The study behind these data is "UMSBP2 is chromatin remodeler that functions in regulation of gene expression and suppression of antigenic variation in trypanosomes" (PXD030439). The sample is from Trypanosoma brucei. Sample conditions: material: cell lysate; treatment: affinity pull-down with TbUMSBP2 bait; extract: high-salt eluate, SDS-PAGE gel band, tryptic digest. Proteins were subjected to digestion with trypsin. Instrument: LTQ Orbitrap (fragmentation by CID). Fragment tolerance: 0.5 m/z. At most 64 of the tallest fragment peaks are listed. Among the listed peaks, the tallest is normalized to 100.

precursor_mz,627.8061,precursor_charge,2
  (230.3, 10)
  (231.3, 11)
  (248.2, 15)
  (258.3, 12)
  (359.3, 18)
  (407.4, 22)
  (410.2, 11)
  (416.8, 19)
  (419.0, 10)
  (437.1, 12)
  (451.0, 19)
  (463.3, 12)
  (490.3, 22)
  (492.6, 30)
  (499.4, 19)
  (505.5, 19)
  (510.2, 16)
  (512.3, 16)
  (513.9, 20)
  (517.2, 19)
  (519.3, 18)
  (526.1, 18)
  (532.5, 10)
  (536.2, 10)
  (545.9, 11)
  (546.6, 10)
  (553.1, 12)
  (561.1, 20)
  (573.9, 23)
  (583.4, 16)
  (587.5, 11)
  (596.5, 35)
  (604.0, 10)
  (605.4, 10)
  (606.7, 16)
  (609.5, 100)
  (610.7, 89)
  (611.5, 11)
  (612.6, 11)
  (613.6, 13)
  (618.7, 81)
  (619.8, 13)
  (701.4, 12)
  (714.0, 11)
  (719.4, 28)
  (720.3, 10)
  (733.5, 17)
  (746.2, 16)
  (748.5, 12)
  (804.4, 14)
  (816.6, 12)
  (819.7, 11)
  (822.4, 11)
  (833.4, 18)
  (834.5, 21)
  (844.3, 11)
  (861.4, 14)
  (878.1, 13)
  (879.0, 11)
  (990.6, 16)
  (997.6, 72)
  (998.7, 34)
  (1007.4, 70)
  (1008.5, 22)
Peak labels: 230.3 a2 or y2-H2O; 248.2 y2; 258.3 b2; 359.3 y3-H2O; 499.4 y8(2+); 536.2 b4; 618.7 prec-H2O(2+); 719.4 y6; 720.3 y6 13C; 834.5 y7; 861.4 b7-NH3; 997.6 y8; 998.7 y8 13C; 1007.4 b8; 1008.5 b8 13C
First choice: WAYDKVDETK, 99%
Formula: C57H83N13O19 | Mass error: +3.8 ppm | Intensity explained: 33% | Bond coverage: 4 of 9 | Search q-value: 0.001 | Source protein: Eukaryotic translation initiation factor 3 subunit A (Tb07.2F2.320, Q57VK2) | Protein positions: 110-119 | Species: Trypanosoma brucei | Order not fixed by the main ion series: W1-A2, K5-E8, T9-K10